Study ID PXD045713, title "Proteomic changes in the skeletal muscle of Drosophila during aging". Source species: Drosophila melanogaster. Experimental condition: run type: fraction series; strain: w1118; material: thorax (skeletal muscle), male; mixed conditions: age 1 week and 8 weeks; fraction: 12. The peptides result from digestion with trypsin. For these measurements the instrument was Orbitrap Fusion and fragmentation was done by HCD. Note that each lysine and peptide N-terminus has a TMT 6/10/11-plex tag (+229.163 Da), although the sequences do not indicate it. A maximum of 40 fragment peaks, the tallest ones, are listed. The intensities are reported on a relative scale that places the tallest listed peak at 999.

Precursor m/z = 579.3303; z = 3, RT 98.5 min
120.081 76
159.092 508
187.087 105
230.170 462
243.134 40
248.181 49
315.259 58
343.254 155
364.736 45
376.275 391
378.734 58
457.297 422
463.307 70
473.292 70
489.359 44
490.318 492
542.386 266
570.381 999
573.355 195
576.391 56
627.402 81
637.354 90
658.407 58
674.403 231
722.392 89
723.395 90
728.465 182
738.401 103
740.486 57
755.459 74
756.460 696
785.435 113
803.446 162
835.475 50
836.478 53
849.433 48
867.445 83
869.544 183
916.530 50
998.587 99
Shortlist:
1. INLWIETM(ox)NK, probability 99%
Modifications: oxidation on M8
Formula: C73[13C]8H132N16[15N]2O21S
Theoretical neutral mass: 1734.9744 Da
Error: -3.1 ppm
Bond coverage: 9 of 9
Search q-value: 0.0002
Ion assignments: 570.381 b3; 756.460 b4; 159.092 W immonium; 490.318 y2; 230.170 whole tag; 457.297 b2; 376.275 y1; 542.386 a3; 674.403 y4-CH4SO; 573.355 y3-CH4SO; 869.544 b5; 728.465 a4; 803.446 y5-CH4SO; 343.254 b1; 738.401 y4; 998.587 b6; 637.354 y3; 867.445 y5; 473.292 y2-NH3; 315.259 a1; 916.530 y6-CH4SO; 849.433 y5-H2O; 243.134 int. IE